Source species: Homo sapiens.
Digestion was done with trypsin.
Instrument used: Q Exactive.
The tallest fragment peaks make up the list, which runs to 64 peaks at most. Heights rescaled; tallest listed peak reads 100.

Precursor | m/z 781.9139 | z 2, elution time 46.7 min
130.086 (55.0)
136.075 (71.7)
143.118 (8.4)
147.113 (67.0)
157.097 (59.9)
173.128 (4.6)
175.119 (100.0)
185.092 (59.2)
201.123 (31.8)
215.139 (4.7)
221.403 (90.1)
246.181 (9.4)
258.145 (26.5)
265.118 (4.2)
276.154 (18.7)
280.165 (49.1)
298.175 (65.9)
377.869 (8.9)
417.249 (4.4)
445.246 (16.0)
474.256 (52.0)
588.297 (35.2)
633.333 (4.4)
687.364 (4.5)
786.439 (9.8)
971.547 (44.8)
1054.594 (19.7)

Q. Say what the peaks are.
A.
mz,ion
130.086,y1-NH3
147.113,y1
157.097,a2
185.092,b2
258.145,y2-H2O
276.154,y2
280.165,b3-H2O
298.175,b3
417.249,a4
445.246,b4
474.256,y4
588.297,y5
633.333,y11++
687.364,y6
786.439,y7
971.547,y9
1054.594,y10-CH4SO

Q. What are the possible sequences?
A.
* SPLFM(ox)GKVVNPTQ(deam)K (near certain)

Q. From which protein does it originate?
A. Alpha-1-antitrypsin (SERPINA1, P01009), residues 405 to 418.

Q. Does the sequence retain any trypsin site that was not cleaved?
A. It contains 1, located after K7.

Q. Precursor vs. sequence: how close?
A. m/z (calc) = 781.9160; error = -2.7 ppm.